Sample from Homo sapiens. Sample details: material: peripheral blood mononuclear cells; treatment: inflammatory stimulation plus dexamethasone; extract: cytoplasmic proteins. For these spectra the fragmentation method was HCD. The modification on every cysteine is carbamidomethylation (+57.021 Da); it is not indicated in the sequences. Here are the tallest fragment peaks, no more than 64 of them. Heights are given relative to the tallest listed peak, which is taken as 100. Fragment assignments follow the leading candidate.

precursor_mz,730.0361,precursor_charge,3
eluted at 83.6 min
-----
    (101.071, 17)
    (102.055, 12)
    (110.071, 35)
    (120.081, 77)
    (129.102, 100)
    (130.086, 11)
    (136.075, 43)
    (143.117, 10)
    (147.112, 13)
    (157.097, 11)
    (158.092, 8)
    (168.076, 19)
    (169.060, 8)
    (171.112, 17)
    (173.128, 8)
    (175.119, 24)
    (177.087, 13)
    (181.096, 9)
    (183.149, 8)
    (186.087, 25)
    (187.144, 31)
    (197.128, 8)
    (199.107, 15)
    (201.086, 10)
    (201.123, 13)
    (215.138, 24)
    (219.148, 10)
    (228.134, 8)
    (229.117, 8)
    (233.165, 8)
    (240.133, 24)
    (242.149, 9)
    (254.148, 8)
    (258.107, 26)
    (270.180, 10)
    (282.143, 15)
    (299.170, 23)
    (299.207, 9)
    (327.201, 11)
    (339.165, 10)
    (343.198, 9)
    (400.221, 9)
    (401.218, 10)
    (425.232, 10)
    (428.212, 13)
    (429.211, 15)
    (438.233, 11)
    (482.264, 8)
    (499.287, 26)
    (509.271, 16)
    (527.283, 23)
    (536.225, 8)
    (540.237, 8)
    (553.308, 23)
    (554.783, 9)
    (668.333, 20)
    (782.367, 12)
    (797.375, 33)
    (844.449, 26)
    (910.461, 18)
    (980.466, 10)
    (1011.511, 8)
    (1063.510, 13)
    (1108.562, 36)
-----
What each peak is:
- 147.112: y1 +K
- 553.308: y4 +SYR
- 668.333: y5 +D
- 797.375: y6 +E
- 910.461: y7 +I
- 1011.511: y8 +T
- 1108.562: y9 +P
- 554.783: y9^2
- 186.087: b2 +QG
- 299.170: b3 +I
- 129.102: y1-18
- 130.086: y1-17
- 168.076: b2-18
- 169.060: b2-17
- 282.143: b3-17
- 429.211: b4-17
- 1063.510: b9-17
- 101.071: a1
- 158.092: a2
- 102.055: imm(E)
- 120.081: imm(F)
- 136.075: imm(Y)
Assignment: QGIFVEKYDPTIEDSYRK
Estimated probability: 99%
Modified residues: none | Chemical formula: C99H150N24O32 | Monoisotopic mass: 2187.0848 Da | Bonds covered: 9 of 17 | Precursor neutral mass: 2187.086 Da | Order not fixed by the main ion series: Q1-G2, F4-D9, S15-R17